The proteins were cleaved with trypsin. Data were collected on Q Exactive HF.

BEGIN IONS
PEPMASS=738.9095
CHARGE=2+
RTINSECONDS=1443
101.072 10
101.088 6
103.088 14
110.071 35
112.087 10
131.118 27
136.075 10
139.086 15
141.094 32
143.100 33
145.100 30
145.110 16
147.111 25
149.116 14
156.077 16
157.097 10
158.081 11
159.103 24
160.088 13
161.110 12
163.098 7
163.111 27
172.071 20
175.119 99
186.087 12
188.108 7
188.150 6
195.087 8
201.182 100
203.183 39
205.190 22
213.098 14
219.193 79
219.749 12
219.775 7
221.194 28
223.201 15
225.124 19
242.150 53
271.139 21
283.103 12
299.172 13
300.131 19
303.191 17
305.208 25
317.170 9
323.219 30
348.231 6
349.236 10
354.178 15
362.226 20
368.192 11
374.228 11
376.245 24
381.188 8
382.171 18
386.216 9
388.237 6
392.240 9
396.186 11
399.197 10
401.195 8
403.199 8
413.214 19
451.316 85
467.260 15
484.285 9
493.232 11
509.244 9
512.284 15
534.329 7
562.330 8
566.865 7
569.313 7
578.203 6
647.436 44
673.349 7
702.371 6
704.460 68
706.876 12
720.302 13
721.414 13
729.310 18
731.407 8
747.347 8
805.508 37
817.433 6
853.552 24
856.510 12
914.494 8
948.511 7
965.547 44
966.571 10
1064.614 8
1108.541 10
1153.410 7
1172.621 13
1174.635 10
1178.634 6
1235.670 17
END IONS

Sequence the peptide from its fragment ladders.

Precursor m/z 738.9095, charge 2+, neutral mass 1475.804 Da.

From the C-terminus, the y series, with water plus one proton (19.018) as its origin:
y1 451.316: +432.298 = K(+304.21)
y3 647.436: +196.120 = a gap consistent with P + V
y4 704.460: +57.024 = G
y5 805.508: +101.048 = T
y6 965.547: +160.039 = C(+57.02)
y7 1064.614: +99.067 = V
y9 1235.670: +171.056 = a gap consistent with G + N
Step from the final y ion to the whole peptide (MH+): 241.14 = a gap consistent with L/I + Q

Beginning at a proton (1.007), read the b ions from the N-terminus:
b2 242.150: +241.143 = a gap consistent with L/I + Q
b3 299.172: +57.022 = G
b4 413.214: +114.042 = N
b5 512.284: +99.070 = V

So far the sequence reads (241.143 Da)GNVC(cam)TG(196.120 Da)K(itraq8), with masses in place of the unread parts.

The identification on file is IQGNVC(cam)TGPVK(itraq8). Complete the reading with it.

241.143: IQ, 241.143 by calculation
196.120: PV, 196.121 by calculation
Whole peptide: calculated 1475.807 Da, measured 1475.804.

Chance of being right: 0.99
Marked peaks: 451.316 [y1] | 647.436 [y3] | 704.460 [y4] | 805.508 [y5] | 965.547 [y6] | 1064.614 [y7] | 1178.634 [y8] | 1235.670 [y9] | 242.150 [b2] | 299.172 [b3] | 413.214 [b4] | 512.284 [b5] | 948.511 [y6-NH3] | 225.124 [b2-NH3] | 396.186 [b4-NH3] | 484.285 [a5] | 271.139 [GNV internal] | 300.131 [QGN internal] | 399.197 [QGNV internal] | 101.072 [Imm-Q]